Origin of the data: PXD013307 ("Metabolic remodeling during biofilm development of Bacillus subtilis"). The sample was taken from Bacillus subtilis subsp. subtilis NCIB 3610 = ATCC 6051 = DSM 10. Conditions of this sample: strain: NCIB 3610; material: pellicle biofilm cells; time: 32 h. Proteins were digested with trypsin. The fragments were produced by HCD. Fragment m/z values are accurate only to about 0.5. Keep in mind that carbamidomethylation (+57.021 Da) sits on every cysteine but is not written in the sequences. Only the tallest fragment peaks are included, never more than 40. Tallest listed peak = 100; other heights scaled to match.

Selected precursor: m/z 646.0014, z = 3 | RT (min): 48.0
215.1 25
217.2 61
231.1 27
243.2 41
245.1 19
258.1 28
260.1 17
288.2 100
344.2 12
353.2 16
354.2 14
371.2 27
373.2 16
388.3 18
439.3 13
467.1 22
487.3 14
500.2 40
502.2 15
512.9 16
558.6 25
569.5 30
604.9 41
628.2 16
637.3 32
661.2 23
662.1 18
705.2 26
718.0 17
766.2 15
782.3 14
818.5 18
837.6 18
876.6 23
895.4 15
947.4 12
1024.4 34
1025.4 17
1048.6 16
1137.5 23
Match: LMQELIAIEEEHPDLR
How sure: confident, 99%
Theoretical neutral mass: 1934.9772 Da
Precursor mass error: +2.7 ppm
Bond coverage: 12 of 15
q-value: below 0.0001
Source protein: DNA ligase (ligA, O31498)
Species: Bacillus subtilis
Precursor neutral mass: 1934.982 Da
Residues the ladder does not order: L1-M2, P13-D14, L15-R16
Peak annotations: 217.2 (a2), 245.1 (b2), 288.2 (y2), 373.2 (b3), 500.2 (y4), 502.2 (b4), 512.9 (y8++), 569.5 (y9++), 604.9 (y10++), 637.3 (y5), 661.2 (y11++), 718.0 (y12++), 766.2 (y6), 782.3 (y13++ or b7-NH3), 837.6 (y14-H2O++), 895.4 (y7), 1024.4 (y8), 1025.4 (y8 isotope), 1137.5 (y9)